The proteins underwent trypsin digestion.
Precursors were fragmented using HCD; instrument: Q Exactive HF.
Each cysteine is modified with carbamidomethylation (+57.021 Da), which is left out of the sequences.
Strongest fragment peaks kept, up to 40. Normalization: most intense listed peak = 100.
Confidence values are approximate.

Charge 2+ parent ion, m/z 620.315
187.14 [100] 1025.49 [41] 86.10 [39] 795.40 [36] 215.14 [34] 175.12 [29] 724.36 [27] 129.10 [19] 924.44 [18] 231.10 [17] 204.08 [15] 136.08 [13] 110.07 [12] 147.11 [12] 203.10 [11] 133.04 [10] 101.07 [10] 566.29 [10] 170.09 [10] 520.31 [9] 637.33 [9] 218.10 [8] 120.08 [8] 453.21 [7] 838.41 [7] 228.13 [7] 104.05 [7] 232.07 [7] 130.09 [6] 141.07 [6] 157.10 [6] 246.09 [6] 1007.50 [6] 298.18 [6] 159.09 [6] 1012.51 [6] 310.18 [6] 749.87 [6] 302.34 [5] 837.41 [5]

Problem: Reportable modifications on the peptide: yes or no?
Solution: The answer is no.

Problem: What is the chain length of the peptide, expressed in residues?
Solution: Residues: 11.

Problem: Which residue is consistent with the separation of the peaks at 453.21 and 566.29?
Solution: The difference is 113.08, which corresponds to leucine or isoleucine (L/I), residue mass 113.08.

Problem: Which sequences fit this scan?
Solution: TLTEASALYDR, 99%

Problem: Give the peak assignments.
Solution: 187.14 = a(2); 1025.49 = y(9); 86.10 = imm L/I; 795.40 = y(7); 215.14 = b(2); 175.12 = y(1); 724.36 = y(6); 924.44 = y(8); 231.10 = TE internal; 136.08 = imm Y; 203.10 = TE-CO internal; 566.29 = y(4); 637.33 = y(5); 453.21 = y(3); 298.18 = b(3)-H2O

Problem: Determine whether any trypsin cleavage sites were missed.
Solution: No, none.

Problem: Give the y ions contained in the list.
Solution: y1, y3, y4, y5, y6, y7, y8 and y9.

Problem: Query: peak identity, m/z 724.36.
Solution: Assignment for m/z 724.36: y(6), i.e. the last 6 residues (SALYDR), charge 1+.